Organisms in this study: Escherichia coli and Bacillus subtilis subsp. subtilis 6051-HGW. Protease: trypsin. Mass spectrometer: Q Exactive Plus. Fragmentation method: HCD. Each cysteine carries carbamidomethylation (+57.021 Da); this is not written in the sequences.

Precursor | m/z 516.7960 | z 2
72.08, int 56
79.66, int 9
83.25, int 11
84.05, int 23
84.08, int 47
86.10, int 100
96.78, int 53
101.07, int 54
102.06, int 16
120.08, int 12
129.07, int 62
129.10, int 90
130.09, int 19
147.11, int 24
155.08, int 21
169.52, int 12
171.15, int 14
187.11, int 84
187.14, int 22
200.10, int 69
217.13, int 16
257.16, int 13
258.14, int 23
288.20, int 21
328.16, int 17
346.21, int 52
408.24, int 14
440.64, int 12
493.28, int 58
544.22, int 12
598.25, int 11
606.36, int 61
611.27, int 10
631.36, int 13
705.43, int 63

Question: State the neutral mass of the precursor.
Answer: 1031.577 Da [(m/z − 1.00728) × 2].

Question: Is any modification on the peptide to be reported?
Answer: Nope.

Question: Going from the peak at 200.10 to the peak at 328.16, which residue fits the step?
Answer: It works out to 128.06, which fits glutamine (Q) (residue mass 128.06).

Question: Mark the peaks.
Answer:
ion	m/z
y(1) +K	147.11
y(3) +AQ	346.21
y(4) +F	493.28
y(5) +I	606.36
y(6) +V	705.43
b(2) +AG	129.07
b(3) +A	200.10
b(4) +Q	328.16
y(1)-H2O	129.10
y(1)-NH3	130.09
y(2)-H2O	257.16
y(2)-NH3	258.14
a(2)	101.07
imm(V)	72.08
imm(Q-NH3)	84.05
imm(K-NH3)	84.08
imm(L/I)	86.10
imm(F)	120.08

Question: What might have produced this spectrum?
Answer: AGAQVIFAQK, 0.99